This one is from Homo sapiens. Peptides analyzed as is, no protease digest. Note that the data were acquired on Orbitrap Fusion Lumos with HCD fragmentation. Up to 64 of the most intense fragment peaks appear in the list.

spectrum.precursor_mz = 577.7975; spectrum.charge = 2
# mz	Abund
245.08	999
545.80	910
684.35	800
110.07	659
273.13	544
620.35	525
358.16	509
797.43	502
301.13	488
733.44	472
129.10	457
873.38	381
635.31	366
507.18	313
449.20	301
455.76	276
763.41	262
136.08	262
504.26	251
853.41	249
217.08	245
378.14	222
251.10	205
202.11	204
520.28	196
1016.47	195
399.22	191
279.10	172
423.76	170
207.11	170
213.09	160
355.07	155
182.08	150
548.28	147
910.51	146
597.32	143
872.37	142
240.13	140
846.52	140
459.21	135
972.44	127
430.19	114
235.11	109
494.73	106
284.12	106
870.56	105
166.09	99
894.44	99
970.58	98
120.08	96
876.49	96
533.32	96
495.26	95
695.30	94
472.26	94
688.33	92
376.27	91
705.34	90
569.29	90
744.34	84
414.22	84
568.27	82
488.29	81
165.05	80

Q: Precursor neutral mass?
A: Subtract 1.00728 from the m/z and multiply the result by 2: 1153.580 Da.

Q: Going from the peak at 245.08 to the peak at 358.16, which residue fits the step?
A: The residue matching the gap of 113.08 is leucine or isoleucine (L/I), residue mass 113.08.

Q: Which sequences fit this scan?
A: DELLSKM[Oxidation]RF
Certainty: very high, 99%
Not ruled out: none close

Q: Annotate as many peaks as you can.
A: 120.08 [imm. F], 166.09 [y1], 217.08 [a2], 245.08 [b2], 358.16 [b3], 399.22 [y6++], 423.76 [y7-CH4SO++], 455.76 [y7++], 488.29 [y8-CH4SO++], 520.28 [y8++], 533.32 [y4-CH4SO], 545.80 [p-CH4SO++], 597.32 [y4], 620.35 [y5-CH4SO], 684.35 [y5], 733.44 [y6-CH4SO], 797.43 [y6], 846.52 [y7-CH4SO], 910.51 [y7]
Likely also present: HYFEKPDAF, charge 2, m/z 577.27; its peaks: 301.13 [b2], 449.20 [y4], 705.34 [b5], 853.41 [y7], 1016.47 [y8]